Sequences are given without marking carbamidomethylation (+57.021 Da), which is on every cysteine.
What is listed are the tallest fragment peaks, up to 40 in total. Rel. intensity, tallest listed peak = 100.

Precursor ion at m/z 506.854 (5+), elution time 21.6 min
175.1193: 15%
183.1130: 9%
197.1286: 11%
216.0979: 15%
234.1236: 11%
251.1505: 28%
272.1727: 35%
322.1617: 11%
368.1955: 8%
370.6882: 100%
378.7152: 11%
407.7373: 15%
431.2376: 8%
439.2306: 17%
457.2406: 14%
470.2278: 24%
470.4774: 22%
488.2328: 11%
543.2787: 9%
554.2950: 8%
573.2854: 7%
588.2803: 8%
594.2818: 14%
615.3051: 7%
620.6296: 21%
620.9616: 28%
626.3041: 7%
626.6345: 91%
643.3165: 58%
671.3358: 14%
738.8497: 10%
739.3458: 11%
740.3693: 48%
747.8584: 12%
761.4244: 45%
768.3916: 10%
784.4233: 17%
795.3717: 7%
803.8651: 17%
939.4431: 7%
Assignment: AVNTAPVPGQTPHDESDRRTEPR (0.90)
Modifications: none | Formula: C104H168N36O38 | Explained intensity: 32% | Source protein: Synaptotagmin-7 (SYT7, O43581) | Residues whose order the peaks leave open: A1-A5, G9-T11, P12-D14, E15-D17, R18-E21
Interpreted peaks:
y1: 175.1193
y2: 272.1727
y6++: 407.7373
y9++: 573.2854
y12++: 747.8584
y15+++: 594.2818
y16++: 939.4431
y16+++: 626.6345
b5: 457.2406
b6: 554.2950
y12-H2O++: 738.8497
y12-NH3++: 739.3458
b4-H2O: 368.1955
b5-H2O: 439.2306

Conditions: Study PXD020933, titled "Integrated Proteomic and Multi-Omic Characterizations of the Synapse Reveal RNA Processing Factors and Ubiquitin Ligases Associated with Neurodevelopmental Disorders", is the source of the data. The study's record names Homo sapiens and Mus musculus. Recorded for this sample: strain: hiPSC-derived induced neurons; material: induced neurons; time: 3 weeks; extract: postsynaptic density fraction. The enzyme used for digestion was trypsin. Instrument: Q Exactive (fragmentation by HCD).